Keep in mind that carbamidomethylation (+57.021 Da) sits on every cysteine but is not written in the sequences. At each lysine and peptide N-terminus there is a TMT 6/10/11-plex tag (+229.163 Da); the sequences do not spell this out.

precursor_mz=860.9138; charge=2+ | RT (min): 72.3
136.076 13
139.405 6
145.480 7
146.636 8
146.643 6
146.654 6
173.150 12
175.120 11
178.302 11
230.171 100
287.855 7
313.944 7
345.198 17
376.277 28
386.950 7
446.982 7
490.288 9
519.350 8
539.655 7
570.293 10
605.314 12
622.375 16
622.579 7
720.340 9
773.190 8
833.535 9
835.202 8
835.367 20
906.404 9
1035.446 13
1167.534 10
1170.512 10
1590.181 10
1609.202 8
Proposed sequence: PYDDDAEYM[+15.9949]K
Confidence: 99%
Other possibilities: nothing close
Modifications: oxidation on M9 | Molecular formula: C70[13C]8H115N13[15N]2O26S | Calculated monoisotopic mass: 1719.8067 Da | Precursor error: +3.7 ppm | Share of listed intensity explained: 55% | Bond coverage: 7 of 9 | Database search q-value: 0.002 | Protein match: Protein flightless-1 homolog (Flii, Q9JJ28) | Location: 1155-1164 | Measured neutral mass: 1719.813 Da
Interpreted peaks: 230.171 whole tag; 376.277 y1; 835.367 b5; 622.375 y3-64; 1035.446 b7; 136.076 Y immonium; 605.314 b3; 1167.534 y8-64; 490.288 b2; 720.340 b4; 906.404 b6

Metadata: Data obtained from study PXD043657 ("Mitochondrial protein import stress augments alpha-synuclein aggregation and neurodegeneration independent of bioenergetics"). Source species: Mus musculus. Experimental condition: material: spinal cord, Triton X-100 insoluble fraction; extract: 0.5% Triton X-100 insoluble fraction. Protein cleavage by trypsin. Tandem mass spectra were obtained on Orbitrap Fusion Lumos.